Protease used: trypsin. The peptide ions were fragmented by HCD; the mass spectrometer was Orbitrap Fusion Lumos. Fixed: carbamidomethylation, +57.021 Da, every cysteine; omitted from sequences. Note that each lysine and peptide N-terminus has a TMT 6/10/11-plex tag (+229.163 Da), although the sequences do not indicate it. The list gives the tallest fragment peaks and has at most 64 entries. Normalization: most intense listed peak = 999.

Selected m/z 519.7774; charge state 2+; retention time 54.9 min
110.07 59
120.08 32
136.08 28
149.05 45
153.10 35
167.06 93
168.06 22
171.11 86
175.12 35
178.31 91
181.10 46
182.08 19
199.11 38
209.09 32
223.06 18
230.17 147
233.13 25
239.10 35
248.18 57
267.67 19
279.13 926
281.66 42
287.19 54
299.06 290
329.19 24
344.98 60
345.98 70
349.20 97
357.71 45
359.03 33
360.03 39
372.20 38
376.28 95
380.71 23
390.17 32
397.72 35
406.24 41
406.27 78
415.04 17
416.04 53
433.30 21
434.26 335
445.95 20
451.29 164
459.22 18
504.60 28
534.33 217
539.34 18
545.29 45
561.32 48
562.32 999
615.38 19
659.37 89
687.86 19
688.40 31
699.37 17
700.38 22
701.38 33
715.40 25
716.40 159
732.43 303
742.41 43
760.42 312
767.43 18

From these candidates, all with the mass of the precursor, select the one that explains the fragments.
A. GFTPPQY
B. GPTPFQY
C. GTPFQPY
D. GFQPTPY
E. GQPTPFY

D, which is GFQPTPY. Count of matched b and y ions: 3 for A, 2 for B, 4 for C, 7 for D and 2 for E.

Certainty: confident
Annotated peaks:
| m/z | ion |
|---|---|
| 120.08 | immonium F |
| 136.08 | immonium Y |
| 171.11 | internal PT-CO |
| 181.10 | internal PT-H2O |
| 182.08 | y1 |
| 199.11 | internal PT |
| 230.17 | tag ion |
| 279.13 | y2 |
| 287.19 | b1 |
| 406.27 | a2 |
| 434.26 | b2 |
| 459.22 | y4-H2O |
| 534.33 | a3 |
| 545.29 | b3-NH3 |
| 562.32 | b3 |
| 659.37 | b4 |
| 732.43 | a5 |
| 742.41 | b5-H2O |
| 760.42 | b5 |